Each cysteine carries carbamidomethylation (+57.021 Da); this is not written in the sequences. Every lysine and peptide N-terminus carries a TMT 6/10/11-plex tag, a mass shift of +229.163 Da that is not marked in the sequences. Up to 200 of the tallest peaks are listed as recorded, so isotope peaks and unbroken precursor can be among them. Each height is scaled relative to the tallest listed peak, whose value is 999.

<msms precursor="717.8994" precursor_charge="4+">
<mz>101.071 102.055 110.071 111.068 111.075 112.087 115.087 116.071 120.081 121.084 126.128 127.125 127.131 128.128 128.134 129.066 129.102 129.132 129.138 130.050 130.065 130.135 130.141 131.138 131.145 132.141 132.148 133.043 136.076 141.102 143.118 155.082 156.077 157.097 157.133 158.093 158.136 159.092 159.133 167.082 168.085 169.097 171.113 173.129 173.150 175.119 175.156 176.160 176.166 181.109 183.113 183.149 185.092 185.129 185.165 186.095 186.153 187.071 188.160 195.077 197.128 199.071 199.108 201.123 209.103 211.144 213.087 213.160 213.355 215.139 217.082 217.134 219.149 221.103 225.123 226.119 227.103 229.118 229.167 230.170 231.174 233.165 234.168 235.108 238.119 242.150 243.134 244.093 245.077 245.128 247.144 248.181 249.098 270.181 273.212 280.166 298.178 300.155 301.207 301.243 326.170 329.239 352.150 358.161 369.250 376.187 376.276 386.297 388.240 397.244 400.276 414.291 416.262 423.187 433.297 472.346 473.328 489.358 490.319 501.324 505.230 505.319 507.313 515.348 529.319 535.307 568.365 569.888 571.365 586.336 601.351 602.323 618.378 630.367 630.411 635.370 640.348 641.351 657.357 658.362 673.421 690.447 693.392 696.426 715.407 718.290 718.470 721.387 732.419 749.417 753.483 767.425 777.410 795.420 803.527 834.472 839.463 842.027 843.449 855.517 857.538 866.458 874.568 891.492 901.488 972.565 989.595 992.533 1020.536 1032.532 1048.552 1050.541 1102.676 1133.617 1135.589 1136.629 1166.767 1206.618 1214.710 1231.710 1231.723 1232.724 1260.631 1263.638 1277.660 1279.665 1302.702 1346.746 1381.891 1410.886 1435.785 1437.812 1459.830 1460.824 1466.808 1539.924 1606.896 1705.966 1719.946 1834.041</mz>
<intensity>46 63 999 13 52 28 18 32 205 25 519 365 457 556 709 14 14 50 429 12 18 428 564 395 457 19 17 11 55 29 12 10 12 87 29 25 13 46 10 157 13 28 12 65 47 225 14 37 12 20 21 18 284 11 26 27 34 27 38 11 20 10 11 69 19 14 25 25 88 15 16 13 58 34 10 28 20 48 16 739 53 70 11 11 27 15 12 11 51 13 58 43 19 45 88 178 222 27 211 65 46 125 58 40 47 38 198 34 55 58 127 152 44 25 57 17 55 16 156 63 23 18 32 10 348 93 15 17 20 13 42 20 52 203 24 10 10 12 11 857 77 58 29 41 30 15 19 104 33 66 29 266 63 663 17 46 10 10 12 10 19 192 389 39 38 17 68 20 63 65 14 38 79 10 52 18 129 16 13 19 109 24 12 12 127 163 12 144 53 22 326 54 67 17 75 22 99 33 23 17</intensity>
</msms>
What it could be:
#1 VAEEHAPSIVFIDEIDAIGTKR, probability 0.99
Modifications: only the fixed ones
Theoretical neutral mass: 2867.5799 Da
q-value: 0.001
From protein: 26S proteasome regulatory subunit 4 (PSMC1, P62191)
Residues: 273-294
Organism: Homo sapiens
Observed mass: 2867.568 Da
Annotation: 102.055 is imm. E, 110.071 is imm. H, 111.075 is imm. H isotope, 112.087 is imm. R-NH3, 120.081 is imm. F, 121.084 is imm. F isotope, 126.128 is reporter, 127.125 is reporter, 127.131 is reporter, 128.128 is reporter, 128.134 is reporter, 129.132 is reporter, 129.138 is reporter, 130.135 is reporter, 130.141 is reporter, 131.138 is reporter, 131.145 is reporter, 132.141 is reporter isotope, 132.148 is reporter isotope, 141.102 is AP-CO internal, 143.118 is IG-CO internal, 157.097 is PS-CO internal, 157.133 is AI-CO internal, 158.093 is y1-NH3+, 167.082 is PS-H2O internal, 168.085 is PS-H2O internal isotope, 169.097 is AP internal, 171.113 is IG internal, 173.129 is SI-CO internal, 175.119 is y1+, 181.109 is HA-CO internal, 183.113 is SI-H2O internal, 185.092 is PS internal, 185.129 is AI internal, 185.165 is IV-CO internal, 186.095 is PS internal isotope, 187.071 is DA internal, 201.123 is SI internal, 209.103 is HA internal, 213.160 is IV internal, 215.139 is EI-CO internal, 217.082 is DE-CO internal, 219.149 is VF-CO internal, 225.123 is EI-H2O internal, 229.118 is ID internal, 230.170 is tag ion, 231.174 is tag ion isotope, 242.150 is AIG internal, 243.134 is EI internal, 245.077 is DE internal, 247.144 is VF internal, 280.166 is PSI-H2O internal, 298.178 is PSI internal, 300.155 is IDA internal, 301.243 is a1+, 329.239 is b1+, 358.161 is IDE internal, 376.187 is FID internal, 397.244 is PSIV internal, 400.276 is b2+, 501.324 is a3+, 505.230 is FIDE internal, 515.348 is y2-NH3+, 529.319 is b3+, 630.367 is a4+, 640.348 is b4-H2O+, 658.362 is b4+, 673.421 is y4-NH3+, 690.447 is y4+, 767.425 is a5+, 777.410 is b5-H2O+, 795.420 is b5+, 803.527 is y5+, 857.538 is y6-NH3+, 866.458 is b6+, 874.568 is y6+, 972.565 is y7-NH3+, 989.595 is y7+, 1032.532 is b8-H2O+, 1050.541 is b8+, 1102.676 is y8+, 1231.723 is y9+, 1232.724 is y9+ isotope, 1346.746 is y10+, 1459.830 is y11+, 1460.824 is y11+ isotope, 1606.896 is y12+, 1705.966 is y13+

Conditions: Sample organism: Homo sapiens. The sample: material: esophageal biopsy; multiplexed: Barrett's esophagus, paired adjacent normal and non-Barrett's control biopsies. Peptides were generated by digestion with trypsin. Source instrument: Q Exactive HF-X. The software merged each recognised isotope cluster into one peak at charge 1.